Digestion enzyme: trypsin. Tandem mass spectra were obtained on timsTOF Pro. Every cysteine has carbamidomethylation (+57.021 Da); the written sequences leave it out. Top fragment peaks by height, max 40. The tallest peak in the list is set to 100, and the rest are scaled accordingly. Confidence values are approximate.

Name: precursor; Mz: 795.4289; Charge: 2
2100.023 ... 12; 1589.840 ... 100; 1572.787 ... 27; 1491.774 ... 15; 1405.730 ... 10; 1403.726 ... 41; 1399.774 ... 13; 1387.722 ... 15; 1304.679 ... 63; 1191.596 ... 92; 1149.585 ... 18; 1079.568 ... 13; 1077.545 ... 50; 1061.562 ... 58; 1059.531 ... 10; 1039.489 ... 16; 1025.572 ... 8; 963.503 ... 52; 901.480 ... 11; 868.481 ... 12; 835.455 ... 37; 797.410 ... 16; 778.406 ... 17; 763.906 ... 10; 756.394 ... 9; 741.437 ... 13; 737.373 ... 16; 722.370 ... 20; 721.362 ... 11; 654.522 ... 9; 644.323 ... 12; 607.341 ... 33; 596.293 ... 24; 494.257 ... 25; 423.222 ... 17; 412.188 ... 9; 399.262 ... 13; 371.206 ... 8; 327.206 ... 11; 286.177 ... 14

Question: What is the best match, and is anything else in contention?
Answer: VSVINNQLDLAFEK
Probability correct: 0.99

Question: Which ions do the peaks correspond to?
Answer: precursor at 1589.840 | y_10 at 1191.596 | y_11 at 1304.679 | y_8 at 963.503 | y_9 at 1077.545 | y_12 at 1403.726 | y_7 at 835.455 | y_5 at 607.341 | y_4 at 494.257 | y_10++ at 596.293 | y_6 at 722.370 | y_3 at 423.222 | y_13-NH3++ at 737.373 | b_3 at 286.177 | b_4 at 399.262 | b_10-NH3 at 1079.568 | b_8 at 868.481 | y_11-NH3++ at 644.323 | y_9-H2O at 1059.531

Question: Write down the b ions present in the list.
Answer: b3, b4 and b8.